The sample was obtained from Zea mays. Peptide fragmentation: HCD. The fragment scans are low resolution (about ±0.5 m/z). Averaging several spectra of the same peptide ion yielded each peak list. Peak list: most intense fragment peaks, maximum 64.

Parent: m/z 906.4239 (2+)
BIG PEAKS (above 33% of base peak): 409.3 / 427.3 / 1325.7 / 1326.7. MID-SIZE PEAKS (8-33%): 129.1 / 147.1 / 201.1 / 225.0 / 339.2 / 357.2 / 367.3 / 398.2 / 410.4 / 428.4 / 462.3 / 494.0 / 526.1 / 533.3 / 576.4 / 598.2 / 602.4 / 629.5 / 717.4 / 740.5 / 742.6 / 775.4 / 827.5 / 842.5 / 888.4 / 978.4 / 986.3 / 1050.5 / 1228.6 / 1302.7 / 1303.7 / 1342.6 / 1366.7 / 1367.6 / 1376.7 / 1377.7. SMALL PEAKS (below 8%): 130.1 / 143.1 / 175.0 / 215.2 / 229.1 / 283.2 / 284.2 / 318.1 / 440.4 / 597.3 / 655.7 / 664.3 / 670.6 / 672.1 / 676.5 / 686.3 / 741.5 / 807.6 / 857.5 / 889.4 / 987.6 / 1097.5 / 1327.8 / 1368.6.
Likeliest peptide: EINLNNQEDLEESHK (99%)
PTMs: none
Backbone bonds with an ion: 8 of 14
Order taken from the database: E1-N3, N6-Q7, E11-H14
Peak labels: y1-H2O = 129.1, y1 = 147.1, a2 = 215.2, b2-H2O = 225.0, b3-H2O = 339.2, b3 = 357.2, y8 2+ = 494.0, y5 = 629.5, y11 2+ = 672.1, y6 = 742.6, y7 = 857.5, y8 = 986.3, y9-NH3 = 1097.5, y10 = 1228.6, y11-NH3 = 1325.7, y11-NH3 M+1 = 1326.7, y11 = 1342.6